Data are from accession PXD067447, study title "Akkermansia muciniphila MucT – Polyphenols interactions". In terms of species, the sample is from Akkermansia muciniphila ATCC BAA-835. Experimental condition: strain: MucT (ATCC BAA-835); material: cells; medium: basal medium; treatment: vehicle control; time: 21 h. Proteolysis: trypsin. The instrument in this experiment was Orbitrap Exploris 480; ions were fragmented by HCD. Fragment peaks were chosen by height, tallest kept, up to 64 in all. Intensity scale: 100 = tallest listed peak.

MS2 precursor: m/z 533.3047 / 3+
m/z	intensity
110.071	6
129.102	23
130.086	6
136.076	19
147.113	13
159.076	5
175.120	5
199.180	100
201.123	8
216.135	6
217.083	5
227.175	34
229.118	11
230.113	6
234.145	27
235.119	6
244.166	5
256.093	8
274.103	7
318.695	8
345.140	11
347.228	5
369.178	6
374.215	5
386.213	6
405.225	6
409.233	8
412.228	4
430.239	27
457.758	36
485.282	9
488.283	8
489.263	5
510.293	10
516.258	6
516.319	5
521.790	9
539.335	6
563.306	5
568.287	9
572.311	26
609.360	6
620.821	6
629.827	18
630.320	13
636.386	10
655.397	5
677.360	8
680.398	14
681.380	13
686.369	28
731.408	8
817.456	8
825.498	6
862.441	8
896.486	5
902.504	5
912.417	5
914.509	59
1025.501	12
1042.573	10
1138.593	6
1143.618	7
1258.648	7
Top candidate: IILDTGAPHAVYISK (secure)
Modifications: none | Mass error: +3.0 ppm | Share of listed intensity explained: 74% | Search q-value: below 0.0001 | Source protein: PDZ domain-containing protein (Amuc_0119, B2ULS0) | Protein positions: 172-186 | Organism: Akkermansia muciniphila | Neutral mass: 1596.892 Da | Stretches of unproven order: G6-A7
Annotation:
110.071	6	immonium H
129.102	23	y1-H2O
130.086	6	y1-NH3
136.076	19	immonium Y
147.113	13	y1
159.076	5	int. TG
175.120	5	?
199.180	100	a2
201.123	8	int. IS
216.135	6	y2-H2O
217.083	5	int. DT
227.175	34	b2
229.118	11	int. LD
230.113	6	int. TGA
234.145	27	y2
235.119	6	int. PH
244.166	5	?
256.093	8	int. DTG-H2O
274.103	7	int. DTG
318.695	8	?
345.140	11	int. DTGA
347.228	5	y3
369.178	6	?
374.215	5	?
386.213	6	?
405.225	6	int. PHAV
409.233	8	y7++
412.228	4	?
430.239	27	?
457.758	36	y8++
485.282	9	?
488.283	8	?
489.263	5	?
510.293	10	y4
516.258	6	?
516.319	5	?
521.790	9	y10++
539.335	6	?
563.306	5	y11-H2O++
568.287	9	int. PHAVY
572.311	26	y11++
609.360	6	y5
620.821	6	y12-H2O++
629.827	18	y12++
630.320	13	?
636.386	10	?
655.397	5	?
677.360	8	y13-H2O++
680.398	14	y6
681.380	13	?
686.369	28	y13++
731.408	8	?
817.456	8	y7
825.498	6	?
862.441	8	?
896.486	5	?
902.504	5	?
912.417	5	?
914.509	59	y8
1025.501	12	?
1042.573	10	y10
1138.593	6	?
1143.618	7	y11
1258.648	7	y12